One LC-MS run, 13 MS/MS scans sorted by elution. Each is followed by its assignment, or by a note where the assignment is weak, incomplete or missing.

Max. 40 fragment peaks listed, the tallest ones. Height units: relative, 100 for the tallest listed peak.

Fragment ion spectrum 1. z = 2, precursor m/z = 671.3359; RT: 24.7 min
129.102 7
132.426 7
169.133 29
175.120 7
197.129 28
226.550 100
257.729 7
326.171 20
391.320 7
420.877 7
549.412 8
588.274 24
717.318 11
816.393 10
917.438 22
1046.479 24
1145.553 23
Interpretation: VPVETVEPSNDR (confidence 0.99)
Elemental formula: C56H92N16O22
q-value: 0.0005
Ion assignments:
169.133  a2
175.120  y1
197.129  b2
326.171  int. PVE
588.274  y5
717.318  y6
816.393  y7
917.438  y8
1046.479  y9
1145.553  y10

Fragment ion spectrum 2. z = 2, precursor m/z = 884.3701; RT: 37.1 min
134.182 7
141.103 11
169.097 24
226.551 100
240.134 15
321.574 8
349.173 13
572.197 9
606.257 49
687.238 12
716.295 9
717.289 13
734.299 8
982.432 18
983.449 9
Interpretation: PAAGC[+57.0215]DDVTFQPC[+57.0215]SDK (confidence 0.90)
Elemental formula: C72H110N20O28S2
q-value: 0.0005
Ion assignments:
141.103  a2
169.097  b2
240.134  b3
349.173  y3
606.257  y5
687.238  b7
717.289  y6-NH3
982.432  y8

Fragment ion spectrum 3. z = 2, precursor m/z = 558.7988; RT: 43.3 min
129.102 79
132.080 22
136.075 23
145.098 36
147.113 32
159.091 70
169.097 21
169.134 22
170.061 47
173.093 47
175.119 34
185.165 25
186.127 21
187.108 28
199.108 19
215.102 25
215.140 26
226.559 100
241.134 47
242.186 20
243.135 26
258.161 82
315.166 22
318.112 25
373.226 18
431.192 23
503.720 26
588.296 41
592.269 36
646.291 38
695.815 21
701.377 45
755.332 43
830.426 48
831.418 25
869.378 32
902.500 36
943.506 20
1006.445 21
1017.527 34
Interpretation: TALELGC[+57.0215]PVR at M+1 (confidence 0.99)
Elemental formula: C47H82N14O15S
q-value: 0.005
Source protein: Fatty acid synthase subunit alpha (FOMPIDRAFT_96274, S8EEG1)
Ion assignments:
145.098  a2
173.093  b2
175.119  y1
588.296  y5
701.377  y6
830.426  y7
943.506  y8

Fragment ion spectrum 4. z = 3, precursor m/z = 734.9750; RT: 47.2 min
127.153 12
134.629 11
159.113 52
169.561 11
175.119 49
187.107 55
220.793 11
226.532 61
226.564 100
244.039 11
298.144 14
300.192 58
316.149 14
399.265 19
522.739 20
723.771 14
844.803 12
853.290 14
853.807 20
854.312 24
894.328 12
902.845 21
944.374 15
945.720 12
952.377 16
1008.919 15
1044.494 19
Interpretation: SVLVVGSDAGNNAMGANGC[+57.0215]TDR, carrying a calcium ion in place of two protons (+37.947 Da) at an undetermined site (confidence 0.40)
Ion assignments:
159.113  a2
175.119  y1
187.107  b2
300.192  b3
399.265  b4
723.771  y14^2
844.803  y17-NH3^2
853.290  y17^2
894.328  y18-NH3^2
902.845  y18^2
952.377  y19^2
1008.919  y20^2

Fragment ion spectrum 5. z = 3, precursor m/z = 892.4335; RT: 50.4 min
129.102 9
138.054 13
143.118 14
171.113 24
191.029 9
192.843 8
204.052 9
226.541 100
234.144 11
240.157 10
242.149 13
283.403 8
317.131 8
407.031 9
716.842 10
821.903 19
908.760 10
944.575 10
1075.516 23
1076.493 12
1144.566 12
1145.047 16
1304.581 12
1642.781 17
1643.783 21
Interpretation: unidentified

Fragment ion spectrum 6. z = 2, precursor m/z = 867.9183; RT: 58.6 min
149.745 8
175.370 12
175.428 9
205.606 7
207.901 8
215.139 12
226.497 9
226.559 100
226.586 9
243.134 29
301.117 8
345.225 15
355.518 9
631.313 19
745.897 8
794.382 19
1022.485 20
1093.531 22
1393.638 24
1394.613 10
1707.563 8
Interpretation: IEVGNEADLYGNN[+0.9840]GLR (confidence 0.85)
Elemental formula: C73H115N21O28
Source protein: Beta-glucuronidase C-terminal domain-containing protein (FOMPIDRAFT_115130, S8FN45)
Ion assignments:
215.139  a2
243.134  b2
301.117  int. GNE
345.225  y3
631.313  y6
794.382  y7
1022.485  y9
1093.531  y10
1393.638  y13

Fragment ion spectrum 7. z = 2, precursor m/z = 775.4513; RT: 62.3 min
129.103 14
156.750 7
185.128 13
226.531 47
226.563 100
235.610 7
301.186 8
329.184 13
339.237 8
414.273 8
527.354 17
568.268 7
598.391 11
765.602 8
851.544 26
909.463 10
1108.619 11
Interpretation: IASGIGEAPGVAPLKVA (confidence 0.90)
Elemental formula: C70H120N18O21
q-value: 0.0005
Source protein: Catalase (FOMPIDRAFT_1147363, S8E811)
Ion assignments:
185.128  b2
301.186  a4
329.184  b4
339.237  int. PLK
527.354  y5
598.391  y6
851.544  y9
1108.619  y12

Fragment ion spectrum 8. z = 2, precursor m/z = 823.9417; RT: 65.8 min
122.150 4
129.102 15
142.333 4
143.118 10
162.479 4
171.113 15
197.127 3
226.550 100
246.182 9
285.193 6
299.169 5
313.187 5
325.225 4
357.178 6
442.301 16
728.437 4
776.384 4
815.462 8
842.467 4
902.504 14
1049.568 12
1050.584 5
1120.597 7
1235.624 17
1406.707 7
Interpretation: VAAGLDAFSSSAQPVKV (confidence 0.99)
Elemental formula: C73H119N19O24
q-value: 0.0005
Source protein: NAD-binding protein (FOMPIDRAFT_160588, S8FYR4)
Ion assignments:
143.118  a2
171.113  b2
197.127  int. PV
246.182  y2
299.169  b4
313.187  int. AAGL
325.225  int. PVK
357.178  int. AGLD
442.301  y4
728.437  y7
815.462  y8
902.504  y9
1049.568  y10
1120.597  y11
1235.624  y12

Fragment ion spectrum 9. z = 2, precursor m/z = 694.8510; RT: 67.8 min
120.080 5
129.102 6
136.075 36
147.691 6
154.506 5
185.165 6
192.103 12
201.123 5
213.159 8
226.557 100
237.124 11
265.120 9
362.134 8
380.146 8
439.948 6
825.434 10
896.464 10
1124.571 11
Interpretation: YTDLASELSYVK (confidence 0.90)
Elemental formula: C63H97N13O22
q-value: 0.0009
Source protein: cellulase (FOMPIDRAFT_100175, S8EE09)
Ion assignments:
129.102  y1-H2O
136.075  imm. Y
237.124  a2
265.120  b2
362.134  b3-H2O
380.146  b3
825.434  y7
896.464  y8
1124.571  y10

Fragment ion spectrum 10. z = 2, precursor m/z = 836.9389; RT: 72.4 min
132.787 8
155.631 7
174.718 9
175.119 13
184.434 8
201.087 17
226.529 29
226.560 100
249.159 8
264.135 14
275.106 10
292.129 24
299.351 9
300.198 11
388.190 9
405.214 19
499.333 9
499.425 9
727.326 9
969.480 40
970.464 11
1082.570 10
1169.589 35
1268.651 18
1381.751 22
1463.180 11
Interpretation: QYLVSIGYSPVYGAR (confidence 0.90)
Elemental formula: C78H117N19O22
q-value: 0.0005
Ion assignments:
175.119  y1
264.135  a2
275.106  b2-NH3
292.129  b2
388.190  b3-NH3
405.214  b3
969.480  y9
1082.570  y10
1169.589  y11
1268.651  y12
1381.751  y13

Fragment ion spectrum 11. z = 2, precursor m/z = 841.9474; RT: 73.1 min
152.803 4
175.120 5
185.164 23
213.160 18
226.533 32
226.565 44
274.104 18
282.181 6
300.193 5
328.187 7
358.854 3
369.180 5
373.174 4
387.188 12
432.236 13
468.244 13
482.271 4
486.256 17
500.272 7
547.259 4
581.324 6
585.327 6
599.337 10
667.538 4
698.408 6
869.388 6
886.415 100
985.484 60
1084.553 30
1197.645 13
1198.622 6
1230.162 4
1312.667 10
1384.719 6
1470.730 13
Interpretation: no confident match

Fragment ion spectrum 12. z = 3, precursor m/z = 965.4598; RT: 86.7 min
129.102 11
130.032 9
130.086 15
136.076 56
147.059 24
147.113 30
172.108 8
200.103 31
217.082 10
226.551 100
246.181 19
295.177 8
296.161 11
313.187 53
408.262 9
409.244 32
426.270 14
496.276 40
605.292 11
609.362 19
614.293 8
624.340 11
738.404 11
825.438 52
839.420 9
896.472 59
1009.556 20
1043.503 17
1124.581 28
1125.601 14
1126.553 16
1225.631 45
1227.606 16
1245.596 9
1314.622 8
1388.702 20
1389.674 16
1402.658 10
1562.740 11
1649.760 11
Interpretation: unassigned

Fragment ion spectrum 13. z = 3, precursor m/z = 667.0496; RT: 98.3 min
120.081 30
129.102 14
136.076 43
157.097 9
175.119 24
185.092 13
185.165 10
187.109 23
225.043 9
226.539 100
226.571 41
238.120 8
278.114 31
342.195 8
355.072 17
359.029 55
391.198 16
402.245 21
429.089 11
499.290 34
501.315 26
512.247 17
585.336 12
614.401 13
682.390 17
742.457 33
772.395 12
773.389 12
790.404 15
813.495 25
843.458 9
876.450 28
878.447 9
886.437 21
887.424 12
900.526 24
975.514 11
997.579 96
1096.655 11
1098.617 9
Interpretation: no reliable match

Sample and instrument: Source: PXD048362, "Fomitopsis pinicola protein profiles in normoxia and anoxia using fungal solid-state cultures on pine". The biological source of the sample is Fomitopsis pinicola. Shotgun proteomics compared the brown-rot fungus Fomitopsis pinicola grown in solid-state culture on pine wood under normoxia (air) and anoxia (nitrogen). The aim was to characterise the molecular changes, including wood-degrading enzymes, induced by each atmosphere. The peptides result from digestion with trypsin. Instrument used: Orbitrap Exploris 480.